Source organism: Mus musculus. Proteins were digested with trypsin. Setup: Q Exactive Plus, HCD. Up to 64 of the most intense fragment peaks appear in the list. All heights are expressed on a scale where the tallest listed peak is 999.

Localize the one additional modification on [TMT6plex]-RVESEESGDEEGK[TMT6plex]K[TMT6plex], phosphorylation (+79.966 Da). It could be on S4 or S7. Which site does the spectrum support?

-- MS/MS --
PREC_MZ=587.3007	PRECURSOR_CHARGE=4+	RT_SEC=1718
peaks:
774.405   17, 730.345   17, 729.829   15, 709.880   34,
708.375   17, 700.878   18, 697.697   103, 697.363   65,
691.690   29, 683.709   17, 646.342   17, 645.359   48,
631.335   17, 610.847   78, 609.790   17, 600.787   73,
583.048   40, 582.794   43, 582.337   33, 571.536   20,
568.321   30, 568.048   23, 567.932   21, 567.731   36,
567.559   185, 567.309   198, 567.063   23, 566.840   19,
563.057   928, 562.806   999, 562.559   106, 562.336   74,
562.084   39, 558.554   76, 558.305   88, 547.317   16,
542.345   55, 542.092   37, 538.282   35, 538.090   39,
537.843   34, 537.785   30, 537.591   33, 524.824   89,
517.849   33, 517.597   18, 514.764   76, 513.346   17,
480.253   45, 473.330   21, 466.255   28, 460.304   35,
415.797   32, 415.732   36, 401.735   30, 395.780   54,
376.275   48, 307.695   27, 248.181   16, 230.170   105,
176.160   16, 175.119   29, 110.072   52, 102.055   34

Modified at S7: [TMT6plex]-RVESEES[Phospho]GDEEGK[TMT6plex]K[TMT6plex]. Evidence: b_5^2 at 415.732 and b_6^2 at 480.253. Fits S7. Does not fit S4.

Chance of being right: 99%
Peak identities: 562.806 -> precursor-H3PO4^4; 563.057 -> precursor-H3PO4^4 isotope; 230.170 -> cleaved tag; 524.824 -> y_5^2; 610.847 -> y_7^2; 514.764 -> b_7-H3PO4^2; 600.787 -> b_9-H3PO4^2; 395.780 -> y_3^2; 376.275 -> y_1; 645.359 -> y_8-H3PO4^2; 480.253 -> b_6^2; 582.794 -> precursor-H2O^4; 583.048 -> precursor-NH3^4; 415.732 -> b_5^2; 460.304 -> y_4^2; 102.055 -> imm. E; 709.880 -> y_9-H3PO4^2; 582.337 -> y_6^2; 307.695 -> b_3^2; 774.405 -> y_10-H3PO4^2; 729.829 -> b_11-H3PO4^2